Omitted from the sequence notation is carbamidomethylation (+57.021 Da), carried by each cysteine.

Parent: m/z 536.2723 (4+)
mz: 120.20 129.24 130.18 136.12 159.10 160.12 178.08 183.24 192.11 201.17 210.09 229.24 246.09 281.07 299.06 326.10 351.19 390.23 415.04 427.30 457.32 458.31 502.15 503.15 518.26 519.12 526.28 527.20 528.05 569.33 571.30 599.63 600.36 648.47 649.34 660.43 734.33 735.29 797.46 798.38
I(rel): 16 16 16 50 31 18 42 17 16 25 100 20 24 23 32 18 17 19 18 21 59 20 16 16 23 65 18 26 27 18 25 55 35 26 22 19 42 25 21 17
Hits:
- RGHLFLQ[+0.9840]TDQ[+0.9840]PIYNPGQR | 75%
Assigned peaks: 120.20: Imm-F, 129.24: a1, 136.12: Imm-Y, 229.24: y4^2+, 351.19: b3, 427.30: b7^2+, 457.32: y4, 458.31: y4 13C, 526.28: b9-H2O^2+, 571.30: y5, 599.63: b10^2+, 648.47: b11^2+, 734.33: y6, 735.29: y6 13C

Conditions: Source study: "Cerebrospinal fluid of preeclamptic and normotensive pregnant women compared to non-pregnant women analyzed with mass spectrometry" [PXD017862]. The origin of the sample is Homo sapiens. The study asks whether pregnancy-related proteins in cerebrospinal fluid are associated with preeclampsia. CSF collected at spinal anesthesia from preeclamptic women, normotensive pregnant women and non-pregnant women was compared by label-free proteomics. Sample conditions: material: cerebrospinal fluid. Cleaved with trypsin. Which instrument and fragmentation? Orbitrap Fusion Lumos and HCD. Expect fragment mass errors of up to 0.5 m/z.